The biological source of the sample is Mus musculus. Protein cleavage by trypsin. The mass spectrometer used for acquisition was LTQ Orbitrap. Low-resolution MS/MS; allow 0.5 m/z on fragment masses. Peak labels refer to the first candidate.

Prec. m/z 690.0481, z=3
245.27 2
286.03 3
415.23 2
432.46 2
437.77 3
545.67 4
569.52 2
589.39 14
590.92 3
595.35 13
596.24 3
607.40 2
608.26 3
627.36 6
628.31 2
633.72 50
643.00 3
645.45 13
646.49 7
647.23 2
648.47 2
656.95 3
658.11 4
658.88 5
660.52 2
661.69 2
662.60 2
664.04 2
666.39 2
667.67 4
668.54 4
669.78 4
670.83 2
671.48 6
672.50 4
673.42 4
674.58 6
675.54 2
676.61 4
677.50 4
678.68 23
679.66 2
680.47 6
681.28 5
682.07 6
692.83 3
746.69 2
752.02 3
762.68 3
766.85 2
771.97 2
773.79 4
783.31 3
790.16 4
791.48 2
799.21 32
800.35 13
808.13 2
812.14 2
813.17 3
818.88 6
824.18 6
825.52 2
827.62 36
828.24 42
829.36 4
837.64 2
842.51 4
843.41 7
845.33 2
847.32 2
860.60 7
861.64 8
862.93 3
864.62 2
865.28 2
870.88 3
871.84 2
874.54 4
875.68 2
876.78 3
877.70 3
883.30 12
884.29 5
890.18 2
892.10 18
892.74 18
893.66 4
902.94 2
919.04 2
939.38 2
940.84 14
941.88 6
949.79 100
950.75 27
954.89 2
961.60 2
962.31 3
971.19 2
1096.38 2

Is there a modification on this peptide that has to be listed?
Negative.

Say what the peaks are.
mz,ion
286.03,b_3
589.39,y_16-H2O(3+) or y_16-NH3(3+)
595.35,y_16(3+)
633.72,y_17(3+)
799.21,y_14(2+)
827.62,y_15(2+)
860.60,y_7
883.30,y_16-H2O(2+) or y_16-NH3(2+)
892.10,y_16(2+)
940.84,y_17-H2O(2+) or y_17-NH3(2+)
949.79,y_17(2+)

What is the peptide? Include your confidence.
#1 GIDEGPDGLKLISDIIREK | secure